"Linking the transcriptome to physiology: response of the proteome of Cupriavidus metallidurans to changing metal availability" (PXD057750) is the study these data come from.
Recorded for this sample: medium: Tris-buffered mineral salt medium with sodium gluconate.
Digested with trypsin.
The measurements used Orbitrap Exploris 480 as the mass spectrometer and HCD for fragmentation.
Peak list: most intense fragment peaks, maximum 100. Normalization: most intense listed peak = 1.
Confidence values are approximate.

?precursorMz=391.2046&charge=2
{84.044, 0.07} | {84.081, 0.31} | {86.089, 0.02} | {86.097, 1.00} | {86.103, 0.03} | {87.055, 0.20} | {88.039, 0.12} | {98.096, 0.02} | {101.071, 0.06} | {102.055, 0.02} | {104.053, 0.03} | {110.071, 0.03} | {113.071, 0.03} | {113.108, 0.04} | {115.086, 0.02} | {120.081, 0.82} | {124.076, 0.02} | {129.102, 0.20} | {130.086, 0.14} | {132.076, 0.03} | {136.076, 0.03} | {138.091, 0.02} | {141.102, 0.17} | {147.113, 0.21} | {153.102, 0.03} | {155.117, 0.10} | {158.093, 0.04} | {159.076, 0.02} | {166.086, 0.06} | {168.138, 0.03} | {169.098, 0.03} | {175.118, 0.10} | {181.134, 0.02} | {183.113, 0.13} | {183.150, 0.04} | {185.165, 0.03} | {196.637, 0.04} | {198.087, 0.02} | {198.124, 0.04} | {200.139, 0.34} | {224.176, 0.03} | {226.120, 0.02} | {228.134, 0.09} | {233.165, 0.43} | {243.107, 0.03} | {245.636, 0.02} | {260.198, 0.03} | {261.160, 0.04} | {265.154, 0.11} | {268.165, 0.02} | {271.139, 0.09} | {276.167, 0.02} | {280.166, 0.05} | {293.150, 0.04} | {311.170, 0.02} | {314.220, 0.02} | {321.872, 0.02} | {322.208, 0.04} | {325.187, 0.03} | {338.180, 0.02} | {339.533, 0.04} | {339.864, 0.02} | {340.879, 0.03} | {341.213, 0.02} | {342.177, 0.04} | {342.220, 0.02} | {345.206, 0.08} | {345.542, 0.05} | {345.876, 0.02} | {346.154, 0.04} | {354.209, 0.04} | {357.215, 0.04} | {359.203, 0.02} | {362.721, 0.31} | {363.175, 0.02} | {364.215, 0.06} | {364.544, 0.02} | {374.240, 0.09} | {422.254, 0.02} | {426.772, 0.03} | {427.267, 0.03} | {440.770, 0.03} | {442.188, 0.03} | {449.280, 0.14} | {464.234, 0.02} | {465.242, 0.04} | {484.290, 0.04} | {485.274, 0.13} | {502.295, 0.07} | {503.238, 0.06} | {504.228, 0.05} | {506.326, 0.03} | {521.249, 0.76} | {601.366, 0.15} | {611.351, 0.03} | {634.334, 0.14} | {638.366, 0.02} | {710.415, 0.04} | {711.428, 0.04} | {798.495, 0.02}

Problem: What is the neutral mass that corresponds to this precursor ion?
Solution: Take the m/z, subtract 1.00728, multiply what remains by 2, and you get 780.395 Da.

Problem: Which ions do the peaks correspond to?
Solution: 175.118 [y(1) +R], 363.175 [y(3) +GM], 464.234 [y(4) +T], 521.249 [y(5) +G], 634.334 [y(6) +I], 261.160 [b(2) +FI], 158.093 [y(1)-NH3], 346.154 [y(3)-NH3], 503.238 [y(5)-H2O], 504.228 [y(5)-NH3], 233.165 [a(2)], 159.076 [internal GT], 86.097 [imm. L/I], 104.053 [imm. M], 120.081 [imm. F]

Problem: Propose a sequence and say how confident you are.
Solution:
#1 FIGTGMR (confidence 98%)